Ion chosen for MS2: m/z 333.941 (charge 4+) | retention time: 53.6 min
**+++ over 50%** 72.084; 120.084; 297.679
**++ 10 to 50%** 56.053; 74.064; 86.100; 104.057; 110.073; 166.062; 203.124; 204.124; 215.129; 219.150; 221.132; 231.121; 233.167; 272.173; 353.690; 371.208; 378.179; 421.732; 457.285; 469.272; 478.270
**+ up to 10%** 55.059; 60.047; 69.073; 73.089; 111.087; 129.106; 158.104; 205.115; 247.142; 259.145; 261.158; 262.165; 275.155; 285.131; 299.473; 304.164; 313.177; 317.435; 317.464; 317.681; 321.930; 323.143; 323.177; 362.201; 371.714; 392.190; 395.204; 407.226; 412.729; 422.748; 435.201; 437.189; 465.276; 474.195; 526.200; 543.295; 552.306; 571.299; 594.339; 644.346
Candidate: MVFLTFHGKPR
Reliability: 90%
Matched intensity: 29%
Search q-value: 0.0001
Species: Haloferax mediterranei
Assignments: y_2 (272.173), y_4 (457.285), y_5 (594.339), y_5²⁺ (297.679), y_6²⁺ (371.208), y_7²⁺ (421.732), y_8²⁺ (478.270), b_2 (231.121), b_3 (378.179), y_7-H2O²⁺ (412.729), y_8-H2O²⁺ (469.272), y_9-NH3²⁺ (543.295), b_10-NH3²⁺ (571.299), a_2 (203.124), Imm-H (110.073)

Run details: The analysed material came from Haloferax mediterranei ATCC 33500. Conditions of this sample: strain: R-4 (ATCC 33500); material: membrane fraction (detergent micelles); genotype: wild type; treatment: anaerobic with 50 mM nitrate (denitrifying); time: 6 days anaerobic incubation; medium: 20% salt water with 0.5% yeast extract; extract: Triton X-100 solubilised membrane proteins; method: reversed-phase peptide LC, positive ESI QTOF, Auto MS/MS. Proteolysis: trypsin. Fragmentation = CID.